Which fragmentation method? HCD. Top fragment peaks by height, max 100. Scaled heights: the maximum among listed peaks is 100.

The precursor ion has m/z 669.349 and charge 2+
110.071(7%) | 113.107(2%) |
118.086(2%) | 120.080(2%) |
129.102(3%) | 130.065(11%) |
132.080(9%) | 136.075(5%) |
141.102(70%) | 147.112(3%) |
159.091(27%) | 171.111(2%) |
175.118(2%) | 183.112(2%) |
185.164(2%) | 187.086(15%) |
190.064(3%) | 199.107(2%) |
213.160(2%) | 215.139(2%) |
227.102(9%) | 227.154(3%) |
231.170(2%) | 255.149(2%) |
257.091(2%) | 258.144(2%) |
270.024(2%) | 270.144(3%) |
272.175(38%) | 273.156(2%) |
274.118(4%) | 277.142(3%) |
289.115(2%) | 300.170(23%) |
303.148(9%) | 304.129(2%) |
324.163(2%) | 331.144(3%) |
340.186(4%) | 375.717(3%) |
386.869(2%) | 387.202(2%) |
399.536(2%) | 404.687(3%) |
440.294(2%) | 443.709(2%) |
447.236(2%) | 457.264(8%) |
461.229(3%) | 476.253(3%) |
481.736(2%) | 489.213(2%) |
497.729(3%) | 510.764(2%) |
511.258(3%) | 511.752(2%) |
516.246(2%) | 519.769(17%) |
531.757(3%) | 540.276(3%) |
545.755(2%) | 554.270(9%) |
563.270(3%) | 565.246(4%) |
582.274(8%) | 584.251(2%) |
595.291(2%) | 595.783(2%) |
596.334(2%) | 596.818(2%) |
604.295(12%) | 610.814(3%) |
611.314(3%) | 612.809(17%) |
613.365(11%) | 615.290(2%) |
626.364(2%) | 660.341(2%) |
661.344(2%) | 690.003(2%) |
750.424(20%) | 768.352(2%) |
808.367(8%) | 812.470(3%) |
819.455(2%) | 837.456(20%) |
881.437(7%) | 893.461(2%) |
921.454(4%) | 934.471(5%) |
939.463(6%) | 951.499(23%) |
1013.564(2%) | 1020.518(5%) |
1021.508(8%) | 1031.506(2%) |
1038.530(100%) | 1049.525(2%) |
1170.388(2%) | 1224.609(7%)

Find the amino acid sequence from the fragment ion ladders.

Precursor m/z 669.349, charge 2+, neutral mass 1336.683 Da.

y ladder, starting at 19.018 for water plus a proton, read from the C-terminus:
y1 118.086: +99.068 = V
y2 231.170: +113.084 = L/I
y4 457.264: +226.094 = a mass that would fit E + P
y5 613.365: +156.101 = R
y6 750.424: +137.059 = H
y7 837.456: +87.032 = S
y8 951.499: +114.043 = N
y9 1038.530: +87.031 = S
y10 1224.609: +186.079 = W
Mass difference, last y ion to MH+: 113.08 = L/I

In the b series, reading runs from the N-terminus and begins at a proton (1.007):
b2 300.170: +299.163 = a mass that would fit L/I + W
b3 387.202: +87.032 = S
b? 881.437: +494.235 = a stretch of undetermined residues

Together the steps give LWSNSHR<gap 226.094>LV, with each open stretch written as its mass. Each L may be isoleucine.

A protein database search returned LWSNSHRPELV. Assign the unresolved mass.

The gap of 226.094 is PE, calculated 226.095.
The peptide's calculated mass is 1336.689 Da.

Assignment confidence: 99%
Peak annotations:
* 110.071 = imm. H
* 118.086 = y1
* 159.091 = imm. W
* 199.107 = internal PE-28
* 213.160 = y2-18
* 227.102 = internal PE
* 231.170 = y2
* 272.175 = a2
* 274.118 = internal WS
* 289.115 = internal SNS
* 300.170 = b2
* 340.186 = internal PEL
* 375.717 = y6^2
* 387.202 = b3
* 457.264 = y4
* 476.253 = y8^2
* 510.764 = y9-18^2
* 511.258 = y9-17^2
* 519.769 = y9^2
* 545.755 = b9-17^2
* 554.270 = b9^2
* 596.334 = y5-17
* 604.295 = y10-17^2
* 610.814 = b10^2
* 611.314 = b10^2+i
* 612.809 = y10^2
* 613.365 = y5
* 660.341 = p-18^2
* 750.424 = y6
* 837.456 = y7
* 881.437 = b7
* 934.471 = y8-17
* 951.499 = y8
* 1020.518 = y9-18
* 1021.508 = y9-17
* 1038.530 = y9
* 1224.609 = y10